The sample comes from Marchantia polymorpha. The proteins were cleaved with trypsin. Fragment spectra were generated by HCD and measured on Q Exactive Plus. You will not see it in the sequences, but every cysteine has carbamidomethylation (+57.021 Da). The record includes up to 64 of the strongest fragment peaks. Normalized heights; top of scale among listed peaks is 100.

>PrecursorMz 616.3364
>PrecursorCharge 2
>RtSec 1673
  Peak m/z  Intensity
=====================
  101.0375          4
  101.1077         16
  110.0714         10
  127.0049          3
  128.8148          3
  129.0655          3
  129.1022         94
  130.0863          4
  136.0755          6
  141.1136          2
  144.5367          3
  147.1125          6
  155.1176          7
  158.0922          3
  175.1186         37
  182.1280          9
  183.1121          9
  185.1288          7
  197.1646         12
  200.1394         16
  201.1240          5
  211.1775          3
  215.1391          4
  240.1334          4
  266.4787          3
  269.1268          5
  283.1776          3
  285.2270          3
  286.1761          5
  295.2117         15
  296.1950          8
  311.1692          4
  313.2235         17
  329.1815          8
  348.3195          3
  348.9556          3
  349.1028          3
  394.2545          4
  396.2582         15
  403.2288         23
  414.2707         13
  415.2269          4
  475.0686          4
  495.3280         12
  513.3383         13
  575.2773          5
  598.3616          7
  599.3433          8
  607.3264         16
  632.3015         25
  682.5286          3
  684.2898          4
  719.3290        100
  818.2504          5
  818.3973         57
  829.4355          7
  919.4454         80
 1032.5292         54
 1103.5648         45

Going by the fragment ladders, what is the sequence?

The precursor has m/z 616.3364 and charge 2+, which gives a neutral mass of 1230.658 Da.

y-ion series, C-terminus onward, starting at 19.018 (water plus a proton):
y1 175.1186: +156.1008 = R
y3 403.2288: +228.1102 = tentatively D + L/I, or E + V, or M + P, order unknown
y5 575.2773: +172.0485 = tentatively D + G, order unknown
y6 632.3015: +57.0242 = G
y7 719.3290: +87.0275 = S
y8 818.3973: +99.0683 = V
y9 919.4454: +101.0481 = T
y10 1032.5292: +113.0838 = L/I
y11 1103.5648: +71.0356 = A
The last y ion falls 128.10 short of MH+, which corresponds to K

b ions: N-terminus first, starting mass one proton (1.007):
b2 200.1394: +199.1321 = tentatively A + K, order unknown
b3 313.2235: +113.0841 = L/I
b4 414.2707: +101.0472 = T
b5 513.3383: +99.0676 = V
b? 829.4355: +316.0972 = a stretch that the mass alone does not identify
Subtract the last b ion from the whole peptide (MH+, less water): 384.22 = a stretch that the mass alone does not identify

Together the steps give KALTVSG<172.0485><228.1102>R, with each open stretch written as its mass. Read L as L or I.

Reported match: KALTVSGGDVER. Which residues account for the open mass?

Gap 172.0485 -> GD (172.048)
Gap 228.1102 -> VE (228.111)
The whole peptide comes to 1230.657 Da, against 1230.658 measured.

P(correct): 99%
Labelled peaks:
y7	719.3290
y9	919.4454
y8	818.3973
y10	1032.5292
y11	1103.5648
y1	175.1186
y6	632.3015
y3	403.2288
b3	313.2235
b2	200.1394
a1	101.1077
p-H2O^2	607.3264
b3-H2O	295.2117
b4-H2O	396.2582
b4	414.2707
b5	513.3383
b5-H2O	495.3280
b2-H2O	182.1280
b2-NH3	183.1121
b3-NH3	296.1950
b9	829.4355
int AL	185.1288
int ALT	286.1761
y5	575.2773
int TV	201.1240
int LT	215.1391
b9^2	415.2269
a3	285.2270
y1-NH3	158.0922